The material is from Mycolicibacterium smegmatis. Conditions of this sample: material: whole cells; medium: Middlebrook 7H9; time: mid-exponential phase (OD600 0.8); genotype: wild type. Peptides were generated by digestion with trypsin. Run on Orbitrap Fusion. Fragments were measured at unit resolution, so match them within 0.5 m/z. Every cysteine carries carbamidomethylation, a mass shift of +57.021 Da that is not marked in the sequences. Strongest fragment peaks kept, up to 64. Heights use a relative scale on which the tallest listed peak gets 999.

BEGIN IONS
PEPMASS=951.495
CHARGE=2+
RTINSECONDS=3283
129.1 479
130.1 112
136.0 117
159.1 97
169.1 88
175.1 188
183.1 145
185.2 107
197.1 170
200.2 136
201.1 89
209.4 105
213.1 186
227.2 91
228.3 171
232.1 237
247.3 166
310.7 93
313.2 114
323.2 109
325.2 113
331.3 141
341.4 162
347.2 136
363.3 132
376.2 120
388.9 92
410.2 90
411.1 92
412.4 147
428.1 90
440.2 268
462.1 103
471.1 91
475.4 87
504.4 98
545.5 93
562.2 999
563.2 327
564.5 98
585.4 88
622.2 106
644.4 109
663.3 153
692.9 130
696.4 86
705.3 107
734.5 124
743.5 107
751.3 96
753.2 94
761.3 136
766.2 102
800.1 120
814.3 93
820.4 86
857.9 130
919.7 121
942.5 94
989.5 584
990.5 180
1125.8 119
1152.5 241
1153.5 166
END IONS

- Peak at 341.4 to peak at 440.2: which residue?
  A gap of 98.8 fits valine (V), residue mass 99.1.

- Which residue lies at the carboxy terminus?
  Lysine, symbol K.

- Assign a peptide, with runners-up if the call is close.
  #1 KVIVYFYPAASTPGCTK, probability 99%

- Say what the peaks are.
  y1-H2O+ 129.1, immonium Y 136.0, a2+ 200.2, b2+ 228.3, a3+ 313.2, b3-H2O+ 323.2, b3+ 341.4, a4+ 412.4, b4+ 440.2, y5+ 562.2, y5+ iso1 563.2, b5-H2O+ 585.4, y6+ 663.3, p-H2O++ 942.5, y10+ 989.5, y10+ iso1 990.5, y11+ 1152.5, y11+ iso1 1153.5